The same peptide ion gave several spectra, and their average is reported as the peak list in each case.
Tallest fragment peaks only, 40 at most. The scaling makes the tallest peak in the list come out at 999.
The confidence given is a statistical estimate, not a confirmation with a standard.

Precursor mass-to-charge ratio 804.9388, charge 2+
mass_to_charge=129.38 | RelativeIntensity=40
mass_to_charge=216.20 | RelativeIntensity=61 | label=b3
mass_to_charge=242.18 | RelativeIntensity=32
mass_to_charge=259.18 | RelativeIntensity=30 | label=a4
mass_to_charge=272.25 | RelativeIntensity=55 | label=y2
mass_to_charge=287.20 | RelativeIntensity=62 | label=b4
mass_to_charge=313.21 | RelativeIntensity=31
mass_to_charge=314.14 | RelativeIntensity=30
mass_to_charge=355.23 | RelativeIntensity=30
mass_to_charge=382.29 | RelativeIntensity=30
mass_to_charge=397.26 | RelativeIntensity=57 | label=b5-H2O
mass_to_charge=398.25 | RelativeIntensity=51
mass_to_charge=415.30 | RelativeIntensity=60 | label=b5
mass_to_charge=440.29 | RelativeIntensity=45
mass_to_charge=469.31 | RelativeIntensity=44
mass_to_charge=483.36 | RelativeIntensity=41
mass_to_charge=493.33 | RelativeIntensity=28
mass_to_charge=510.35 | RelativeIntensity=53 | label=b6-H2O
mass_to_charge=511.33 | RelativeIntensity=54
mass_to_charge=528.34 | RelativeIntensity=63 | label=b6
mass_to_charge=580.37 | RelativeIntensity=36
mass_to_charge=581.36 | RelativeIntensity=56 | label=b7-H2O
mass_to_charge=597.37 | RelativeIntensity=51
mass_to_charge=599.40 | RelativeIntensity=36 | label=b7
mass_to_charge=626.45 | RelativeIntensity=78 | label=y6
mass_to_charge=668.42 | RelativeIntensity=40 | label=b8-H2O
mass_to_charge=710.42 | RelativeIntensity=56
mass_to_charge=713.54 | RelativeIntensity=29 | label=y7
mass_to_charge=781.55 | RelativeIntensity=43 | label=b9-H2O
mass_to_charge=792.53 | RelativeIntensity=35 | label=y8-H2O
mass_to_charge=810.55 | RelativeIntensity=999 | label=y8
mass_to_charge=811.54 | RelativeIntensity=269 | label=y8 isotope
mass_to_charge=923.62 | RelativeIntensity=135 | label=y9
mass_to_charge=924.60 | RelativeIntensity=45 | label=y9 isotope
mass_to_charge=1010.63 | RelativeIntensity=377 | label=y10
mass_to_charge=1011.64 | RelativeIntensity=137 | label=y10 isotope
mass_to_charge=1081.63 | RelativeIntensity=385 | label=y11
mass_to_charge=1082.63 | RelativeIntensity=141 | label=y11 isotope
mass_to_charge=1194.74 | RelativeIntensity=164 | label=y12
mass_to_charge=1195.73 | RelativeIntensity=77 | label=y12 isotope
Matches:
#1 TGGAQLASIPSPGSLPR 99%
PTMs: none; Molecular formula: C69H117N21O23; Calculated monoisotopic mass: 1607.8631 Da; Explained intensity: 85%; Order not fixed by the main ion series: T1-G3, P12-L15, P16-R17

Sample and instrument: The sample was sourced from Zea mays. Fragmentation | HCD. Low-resolution MS/MS; allow 0.5 m/z on fragment masses.